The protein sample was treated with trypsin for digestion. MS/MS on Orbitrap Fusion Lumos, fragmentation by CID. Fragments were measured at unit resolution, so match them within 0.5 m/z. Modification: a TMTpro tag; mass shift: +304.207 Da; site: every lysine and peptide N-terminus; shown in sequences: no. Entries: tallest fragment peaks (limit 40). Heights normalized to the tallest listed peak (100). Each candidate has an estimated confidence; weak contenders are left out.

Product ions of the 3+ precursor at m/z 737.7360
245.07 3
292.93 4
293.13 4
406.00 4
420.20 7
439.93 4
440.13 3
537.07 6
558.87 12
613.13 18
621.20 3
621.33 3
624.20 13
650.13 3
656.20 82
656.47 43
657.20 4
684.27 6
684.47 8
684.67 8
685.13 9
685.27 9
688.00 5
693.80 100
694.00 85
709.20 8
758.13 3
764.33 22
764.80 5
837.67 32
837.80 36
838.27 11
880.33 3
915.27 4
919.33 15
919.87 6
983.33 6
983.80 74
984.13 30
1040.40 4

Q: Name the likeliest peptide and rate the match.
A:
- FNKDQQSAFYEIL (near certain, 99%)

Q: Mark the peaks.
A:
983.80,b11(2+)
837.80,b9(2+)
764.33,b8(2+)
919.33,b10(2+)
685.27,b6(2+)
684.47,y5
621.33,b5(2+)
880.33,y12(2+)
245.07,y2

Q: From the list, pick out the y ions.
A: y2, y5 and y12.

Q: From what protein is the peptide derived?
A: Immunoglobulin G-binding protein A (spa, P38507, Staphylococcus aureus), residues 100 to 112.

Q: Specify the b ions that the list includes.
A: b5, b6, b8, b9, b10 and b11.

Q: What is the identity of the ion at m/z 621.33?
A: It is b5(2+) at m/z 621.33: the first 5 residues (FNKDQ), charge 2+.